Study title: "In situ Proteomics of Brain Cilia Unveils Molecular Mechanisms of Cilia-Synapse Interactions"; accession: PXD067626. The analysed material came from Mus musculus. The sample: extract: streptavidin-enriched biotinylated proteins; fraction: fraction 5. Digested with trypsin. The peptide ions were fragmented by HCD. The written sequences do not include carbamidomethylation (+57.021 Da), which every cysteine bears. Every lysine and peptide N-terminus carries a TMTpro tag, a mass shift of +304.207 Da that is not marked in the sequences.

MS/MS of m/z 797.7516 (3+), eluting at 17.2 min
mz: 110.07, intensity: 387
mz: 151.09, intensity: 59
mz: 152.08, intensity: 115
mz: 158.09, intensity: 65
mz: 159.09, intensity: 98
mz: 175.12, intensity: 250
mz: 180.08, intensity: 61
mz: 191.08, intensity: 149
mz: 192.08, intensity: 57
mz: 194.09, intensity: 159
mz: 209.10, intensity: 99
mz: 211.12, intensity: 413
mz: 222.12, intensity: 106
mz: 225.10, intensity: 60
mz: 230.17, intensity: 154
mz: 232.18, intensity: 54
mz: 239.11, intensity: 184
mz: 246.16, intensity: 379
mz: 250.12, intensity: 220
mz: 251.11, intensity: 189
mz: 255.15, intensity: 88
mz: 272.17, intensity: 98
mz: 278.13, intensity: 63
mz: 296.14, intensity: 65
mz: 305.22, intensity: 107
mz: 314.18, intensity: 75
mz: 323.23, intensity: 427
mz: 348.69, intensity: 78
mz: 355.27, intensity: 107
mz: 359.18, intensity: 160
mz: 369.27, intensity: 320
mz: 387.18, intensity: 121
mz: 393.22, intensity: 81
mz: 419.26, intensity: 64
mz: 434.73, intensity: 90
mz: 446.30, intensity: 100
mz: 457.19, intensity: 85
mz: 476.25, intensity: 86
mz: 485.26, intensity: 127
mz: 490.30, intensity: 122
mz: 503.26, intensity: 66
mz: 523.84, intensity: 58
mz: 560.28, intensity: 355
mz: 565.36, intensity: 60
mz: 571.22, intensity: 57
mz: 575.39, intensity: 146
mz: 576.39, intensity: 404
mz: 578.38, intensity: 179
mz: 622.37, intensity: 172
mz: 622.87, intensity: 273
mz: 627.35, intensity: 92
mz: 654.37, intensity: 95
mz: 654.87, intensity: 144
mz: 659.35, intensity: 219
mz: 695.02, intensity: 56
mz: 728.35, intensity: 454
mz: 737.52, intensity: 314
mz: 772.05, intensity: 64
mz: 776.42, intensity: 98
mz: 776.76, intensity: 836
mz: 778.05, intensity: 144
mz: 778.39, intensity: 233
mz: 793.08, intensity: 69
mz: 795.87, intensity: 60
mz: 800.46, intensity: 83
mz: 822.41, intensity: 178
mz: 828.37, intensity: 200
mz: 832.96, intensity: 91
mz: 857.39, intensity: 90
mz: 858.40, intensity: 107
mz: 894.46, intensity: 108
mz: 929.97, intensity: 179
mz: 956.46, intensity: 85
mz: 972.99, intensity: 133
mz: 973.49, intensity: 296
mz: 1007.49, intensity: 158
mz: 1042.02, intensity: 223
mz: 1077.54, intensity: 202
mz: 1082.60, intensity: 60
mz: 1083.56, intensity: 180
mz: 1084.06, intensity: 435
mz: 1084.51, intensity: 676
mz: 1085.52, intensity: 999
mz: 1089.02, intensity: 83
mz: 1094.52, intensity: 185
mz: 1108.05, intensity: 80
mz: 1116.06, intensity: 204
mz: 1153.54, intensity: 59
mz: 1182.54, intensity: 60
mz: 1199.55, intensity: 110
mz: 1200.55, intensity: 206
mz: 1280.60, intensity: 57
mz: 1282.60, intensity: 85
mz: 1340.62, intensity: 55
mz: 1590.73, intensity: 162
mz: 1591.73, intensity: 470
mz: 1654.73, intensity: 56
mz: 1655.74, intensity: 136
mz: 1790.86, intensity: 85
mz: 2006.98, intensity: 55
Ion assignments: 175.12 is y1 +R, 272.17 is y2 +P, 728.35 is y6, 857.39 is y7 +E, 956.46 is y8 +V, 1084.51 is y10 +GA, 1199.55 is y11 +N(deam), 1654.73 is y16, 737.52 is b1 +K, 369.27 is b1++, 446.30 is b3++ +PG, 654.37 is b7++, 158.09 is y1-NH3, 255.15 is y2-NH3, 1182.54 is y11-NH3, 305.22 is cleaved tag, 654.87 is b7++ isotope
Proposed sequence: KPGP(ox)GMN(deam)GAVEPCAQPR [0.65]; KPGPGM(ox)N(deam)GAVEPCAQPR [0.20]; KP(ox)GPGMN(deam)GAVEPCAQPR [0.15]
From protein: Na(+)/H(+) exchange regulatory cofactor NHE-RF3 (Pdzk1, Q9JIL4); Species: Mus musculus